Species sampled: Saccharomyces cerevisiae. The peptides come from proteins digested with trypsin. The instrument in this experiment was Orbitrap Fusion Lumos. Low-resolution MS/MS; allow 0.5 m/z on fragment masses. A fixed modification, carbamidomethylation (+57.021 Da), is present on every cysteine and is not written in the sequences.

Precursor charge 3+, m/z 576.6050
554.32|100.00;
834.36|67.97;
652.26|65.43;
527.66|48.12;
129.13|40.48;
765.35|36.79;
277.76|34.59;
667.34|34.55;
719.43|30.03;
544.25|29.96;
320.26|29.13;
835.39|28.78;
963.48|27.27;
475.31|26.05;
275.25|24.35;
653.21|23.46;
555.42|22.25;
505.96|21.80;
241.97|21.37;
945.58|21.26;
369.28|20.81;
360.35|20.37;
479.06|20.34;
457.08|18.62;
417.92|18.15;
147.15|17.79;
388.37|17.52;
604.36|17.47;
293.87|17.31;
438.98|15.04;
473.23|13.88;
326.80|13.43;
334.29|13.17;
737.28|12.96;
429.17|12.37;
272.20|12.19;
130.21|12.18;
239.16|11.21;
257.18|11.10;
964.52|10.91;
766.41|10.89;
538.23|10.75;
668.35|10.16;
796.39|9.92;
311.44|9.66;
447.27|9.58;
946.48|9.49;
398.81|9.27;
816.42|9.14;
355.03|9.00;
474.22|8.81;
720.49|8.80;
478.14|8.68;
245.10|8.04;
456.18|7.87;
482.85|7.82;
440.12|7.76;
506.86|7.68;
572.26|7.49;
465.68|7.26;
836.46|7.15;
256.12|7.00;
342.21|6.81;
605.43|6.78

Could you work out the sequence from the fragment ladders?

The precursor appears at m/z 576.6050 with charge 3+; its neutral mass is 1726.793 Da.

With water plus a proton (19.018) as the starting point, the y ladder from the C-terminus reads:
y1 147.15: +128.13 = K/Q
y2 275.25: +128.10 = K/Q
y3 388.37: +113.12 = L/I
y4 475.31: +86.94 = S
y5 604.36: +129.05 = E
y6 719.43: +115.07 = D
y7 834.36: +114.93 = D
y8 963.48: +129.12 = E
What remains between the final y ion and the whole peptide (MH+)? 764.32 = a gap of unknown composition

Here is the b series, read from the N-terminus and starting from a proton (1.007):
b2 256.12: +255.11 = tentatively R + V, order unknown
b ion 652.26: +396.14 = a gap of unknown composition
b ion 765.35: +113.09 = L/I

From these steps alone: (255.11 Da)(396.14 Da)LEDDESL(K/Q)(K/Q). Any L could be I.

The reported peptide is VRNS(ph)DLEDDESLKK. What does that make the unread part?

255.11: VR, 255.170 by calculation
396.14: NS(ph)D, 396.068 by calculation
The whole peptide comes to 1726.777 Da, against 1726.793 measured.

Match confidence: confident, 99%
Marked peaks: 147.15 -> y1; 275.25 -> y2; 388.37 -> y3; 475.31 -> y4; 604.36 -> y5; 719.43 -> y6; 360.35 -> y6^2+; 834.36 -> y7; 417.92 -> y7^2+; 963.48 -> y8; 256.12 -> b2; 652.26 -> b5; 326.80 -> b5^2+; 765.35 -> b6; 257.18 -> y2-18; 239.16 -> b2-17; 554.32 -> b5-98; 277.76 -> b5-98^2+; 667.34 -> b6-98; 334.29 -> b6-98^2+; 796.39 -> b7-98; 398.81 -> b7-98^2+; 456.18 -> b8-98^2+; 342.21 -> a3; 737.28 -> y12^2+ or a6; 544.25 -> p-98^3+; 555.42 -> b5-98 isotope; 605.43 -> y5 isotope; 653.21 -> b5 isotope; 668.35 -> b6-98 isotope; 720.49 -> y6 isotope; 766.41 -> b6 isotope; 835.39 -> y7 isotope; 964.52 -> y8 isotope